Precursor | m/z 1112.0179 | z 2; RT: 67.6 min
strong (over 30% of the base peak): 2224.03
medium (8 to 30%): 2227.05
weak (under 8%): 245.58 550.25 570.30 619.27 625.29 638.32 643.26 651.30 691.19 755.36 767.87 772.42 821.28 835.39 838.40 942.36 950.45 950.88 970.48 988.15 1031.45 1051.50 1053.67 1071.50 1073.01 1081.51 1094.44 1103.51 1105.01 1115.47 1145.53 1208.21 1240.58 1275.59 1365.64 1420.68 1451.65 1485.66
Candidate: QLNSESLSQWTNPSTM[+15.9949]ANAK
ID confidence: 60%
Measured neutral mass: 2222.021 Da
Fragment annotation: 651.30 -> y6, 835.39 -> y8, 1451.65 -> y13, 755.36 -> b7-NH3, 1103.51 -> precursor-NH3++

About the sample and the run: Sample species: Homo sapiens. Recorded for this sample: material: esophageal biopsy. The protease used was trypsin. The instrument used was timsTOF Pro 2.